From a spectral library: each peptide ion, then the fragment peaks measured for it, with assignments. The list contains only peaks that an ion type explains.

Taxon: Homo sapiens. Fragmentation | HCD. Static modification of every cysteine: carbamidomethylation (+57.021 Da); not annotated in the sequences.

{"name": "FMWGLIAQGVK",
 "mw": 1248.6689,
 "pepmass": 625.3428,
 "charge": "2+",
 "mz_array": [120.0814, 129.1028, 130.0866, 147.1129, 159.0919, 200.1033, 244.1089, 246.1807, 251.1217, 257.1260, 279.1169, 284.1982, 285.1564, 290.1320, 303.2035, 318.1259, 355.2338, 356.1929, 357.1923, 413.2512, 414.2346, 431.2631, 477.7732, 485.2758, 502.3008, 522.2178, 615.3845, 728.4706, 785.4891, 971.5716],
 "intensity_array": [42.6, 16.4, 15.6, 16.4, 98.1, 2.7, 22.2, 2.7, 93.3, 3.5, 19.3, 4.0, 2.4, 8.8, 24.0, 8.6, 3.2, 5.0, 14.1, 5.1, 17.1, 21.7, 19.6, 4.1, 64.0, 9.9, 50.2, 23.3, 100.0, 68.4],
 "ion": ["immonium F", "y1-H2O", "y1-NH3", "y1", "immonium W", "int AQ", "int WG", "y2", "a2", "int AQG", "b2", "int GLI", "int QGV", "int MW-CO", "y3", "int MW", "int GLIA", "int AQGV", "int WGL", "y4-H2O", "y4-NH3", "y4", "y9-NH3(2+)", "y5-NH3", "y5", "b4", "y6", "y7", "y8", "y9"]}
Reliability: very strong, 99%

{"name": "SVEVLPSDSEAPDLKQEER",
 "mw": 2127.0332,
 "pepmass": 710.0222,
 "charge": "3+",
 "mz_array": [101.0711, 102.0552, 159.1128, 169.0964, 175.1188, 187.1076, 282.1077, 300.1179, 304.1608, 316.1498, 387.1534, 387.2224, 397.2073, 401.7230, 415.2200, 507.7641, 516.1931, 561.2651, 587.2297, 689.3564, 752.3488, 791.8687, 792.3643, 800.8762, 802.4382, 857.4199, 971.4788, 1014.5208, 1085.5624, 1214.5879, 1503.6851],
 "intensity_array": [13.2, 23.0, 78.4, 3.5, 15.5, 52.5, 4.5, 13.2, 11.6, 55.5, 7.2, 9.5, 4.3, 4.1, 30.0, 10.2, 10.8, 4.8, 16.6, 8.4, 12.8, 4.9, 5.8, 100.0, 15.4, 18.5, 3.6, 55.0, 15.8, 4.1, 4.6],
 "ion": ["immonium Q", "immonium E", "a2", "b2-H2O", "y1", "b2", "int PSD-H2O", "int PSD", "y2", "b3", "int QEE", "a4", "b4-H2O", "y6(2+)", "b4", "y8(2+)", "int PSDSE", "y4", "int PSDSEA", "y5", "y13(2+)", "y14-H2O(2+)", "y14-NH3(2+)", "y14(2+)", "y6", "y15(2+)", "y17(2+)", "y8", "y9", "y10", "y13"]}
Reliability: very strong, 99%